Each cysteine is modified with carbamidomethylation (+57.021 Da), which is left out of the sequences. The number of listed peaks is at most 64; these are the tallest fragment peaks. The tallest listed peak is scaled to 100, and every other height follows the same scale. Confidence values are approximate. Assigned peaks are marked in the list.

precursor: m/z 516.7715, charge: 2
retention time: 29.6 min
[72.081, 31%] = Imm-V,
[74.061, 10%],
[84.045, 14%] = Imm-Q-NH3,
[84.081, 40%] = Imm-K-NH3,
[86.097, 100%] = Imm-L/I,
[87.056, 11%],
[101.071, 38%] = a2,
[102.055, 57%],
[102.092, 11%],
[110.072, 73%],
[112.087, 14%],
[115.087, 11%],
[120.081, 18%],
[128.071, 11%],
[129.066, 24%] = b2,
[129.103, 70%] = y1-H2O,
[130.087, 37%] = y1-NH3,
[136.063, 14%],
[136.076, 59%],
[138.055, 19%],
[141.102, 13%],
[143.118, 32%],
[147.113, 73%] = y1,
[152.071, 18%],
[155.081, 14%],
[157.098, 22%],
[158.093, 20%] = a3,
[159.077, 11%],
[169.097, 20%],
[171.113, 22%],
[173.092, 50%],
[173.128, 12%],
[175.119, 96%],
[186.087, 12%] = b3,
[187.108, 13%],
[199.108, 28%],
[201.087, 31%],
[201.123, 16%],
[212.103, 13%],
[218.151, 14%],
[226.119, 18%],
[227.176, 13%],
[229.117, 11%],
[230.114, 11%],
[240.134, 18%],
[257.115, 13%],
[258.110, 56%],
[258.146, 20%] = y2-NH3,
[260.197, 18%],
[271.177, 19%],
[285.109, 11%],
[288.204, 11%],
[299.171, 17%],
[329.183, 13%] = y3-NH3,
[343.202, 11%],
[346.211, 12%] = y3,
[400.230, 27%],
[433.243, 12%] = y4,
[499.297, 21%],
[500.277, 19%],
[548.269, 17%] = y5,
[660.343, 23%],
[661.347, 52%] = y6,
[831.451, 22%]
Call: GAGSVIDSAQK, 0.99
Formula: C42H73N13O17
Mass error: +3.6 ppm
Share of listed intensity explained: 35%
Backbone bonds with an ion: 7 of 10
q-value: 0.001
Order not fixed by the main ion series: G1-A2, S4-V5, A9-Q10

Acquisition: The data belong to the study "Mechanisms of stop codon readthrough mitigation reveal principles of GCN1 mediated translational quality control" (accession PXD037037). Species listed for the study: Caenorhabditis elegans and Homo sapiens. The protease used was trypsin. MS instrument: Q Exactive HF | fragmentation: HCD.